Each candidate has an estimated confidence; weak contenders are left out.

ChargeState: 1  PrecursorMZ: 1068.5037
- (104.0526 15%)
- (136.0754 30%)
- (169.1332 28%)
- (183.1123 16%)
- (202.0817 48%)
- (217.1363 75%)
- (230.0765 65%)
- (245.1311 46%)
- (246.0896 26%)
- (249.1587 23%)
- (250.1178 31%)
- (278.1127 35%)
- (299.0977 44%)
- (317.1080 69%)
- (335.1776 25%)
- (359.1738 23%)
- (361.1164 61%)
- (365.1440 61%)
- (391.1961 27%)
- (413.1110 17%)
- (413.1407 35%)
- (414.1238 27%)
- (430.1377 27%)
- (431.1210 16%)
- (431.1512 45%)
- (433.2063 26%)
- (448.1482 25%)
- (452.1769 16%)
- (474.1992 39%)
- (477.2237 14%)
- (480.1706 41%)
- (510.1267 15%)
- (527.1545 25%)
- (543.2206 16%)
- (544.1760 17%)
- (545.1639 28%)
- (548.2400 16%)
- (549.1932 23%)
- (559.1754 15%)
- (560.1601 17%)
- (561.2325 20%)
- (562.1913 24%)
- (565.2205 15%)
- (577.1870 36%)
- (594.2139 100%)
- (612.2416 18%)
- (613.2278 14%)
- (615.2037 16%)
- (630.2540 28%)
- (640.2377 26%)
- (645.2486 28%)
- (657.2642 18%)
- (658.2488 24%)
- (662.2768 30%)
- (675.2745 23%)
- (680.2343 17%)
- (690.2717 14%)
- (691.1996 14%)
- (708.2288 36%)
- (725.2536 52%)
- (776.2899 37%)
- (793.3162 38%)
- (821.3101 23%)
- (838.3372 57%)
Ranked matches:
* IMNDSNYIV | high, 98%
Modified residues: none
Theoretical neutral mass: 1067.4957 Da
Error: +0.6 ppm
Share of listed intensity explained: 40%
Cleavages seen: 6 of 8
Observed mass: 1067.496 Da
Order not shown by the fragments: I1-M2, I8-V9
Peak annotations: M immonium (104.0526) | Y immonium (136.0754) | a2 (217.1363) | b2 (245.1311) | int(NDS-18) (299.0977) | int(NDS) (317.1080) | b3 (359.1738) | int(MND) (361.1164) | int(SNY) (365.1440) | int(NYI) (391.1961) | int(NDSN) (431.1512) | int(MNDS) (448.1482) | b4 (474.1992) | int(DSNY) (480.1706) | b5-18 (543.2206) | b5 (561.2325) | b6-18 (657.2642) | b6-17 (658.2488) | b6 (675.2745) | b7-17 (821.3101) | b7 (838.3372)

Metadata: Recorded for this sample: organism: Homo sapiens infected with Mycobacterium bovis BCG; strain: THP-1; material: macrophage-like cells (PMA-differentiated); treatment: infection with BCG-GFP; extract: HLA class I-bound peptides (W6/32 immunoprecipitation); fraction: pooled odd HPLC fractions. Enzyme field: none; sample not digested. For these measurements the instrument was Orbitrap Fusion Lumos.